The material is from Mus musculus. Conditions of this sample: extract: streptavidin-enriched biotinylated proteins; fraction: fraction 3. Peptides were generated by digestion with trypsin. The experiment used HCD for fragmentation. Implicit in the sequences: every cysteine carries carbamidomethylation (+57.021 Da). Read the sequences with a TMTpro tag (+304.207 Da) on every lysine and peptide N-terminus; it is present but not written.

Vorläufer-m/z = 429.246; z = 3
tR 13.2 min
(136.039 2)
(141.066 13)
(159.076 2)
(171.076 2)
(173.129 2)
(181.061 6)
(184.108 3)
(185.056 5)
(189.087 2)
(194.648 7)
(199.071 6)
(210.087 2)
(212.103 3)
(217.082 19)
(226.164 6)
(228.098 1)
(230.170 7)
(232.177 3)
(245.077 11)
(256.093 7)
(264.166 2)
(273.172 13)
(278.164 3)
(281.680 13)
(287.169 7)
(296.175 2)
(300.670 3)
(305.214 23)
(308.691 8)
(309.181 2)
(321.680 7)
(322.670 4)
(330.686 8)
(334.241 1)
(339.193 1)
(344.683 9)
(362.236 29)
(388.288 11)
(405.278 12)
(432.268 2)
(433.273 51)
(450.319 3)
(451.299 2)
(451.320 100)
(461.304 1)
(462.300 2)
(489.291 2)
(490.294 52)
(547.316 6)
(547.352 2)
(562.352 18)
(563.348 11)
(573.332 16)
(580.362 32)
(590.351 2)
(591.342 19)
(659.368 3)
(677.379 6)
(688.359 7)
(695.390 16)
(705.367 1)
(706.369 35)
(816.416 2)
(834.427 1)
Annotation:
451.320 y1+ +K
226.164 y1++
580.362 y2+ +E
695.390 y3+ +D
362.236 b1+ +G
433.273 b2+ +A
490.294 b3+ +G
591.342 b4+ +T
706.369 b5+ +D
562.352 y2-H2O+
281.680 y2-H2O++
677.379 y3-H2O+
339.193 y3-H2O++
573.332 b4-H2O+
688.359 b5-H2O+
334.241 a1+
405.278 a2+
462.300 a3+
563.348 a4+
141.066 int. GT-H2O
159.076 int. GT
189.087 int. TD-CO
199.071 int. TD-H2O
217.082 int. TD
245.077 int. DE
305.214 intact tag
Assignment: GAGTDEK, probability 0.99
Mods: only the fixed ones
Molecular formula: C42[13C]14H94N10[15N]4O19
Calculated monoisotopic mass: 1284.7171 Da
Neutral mass: 1284.716 Da
Order taken from the database: none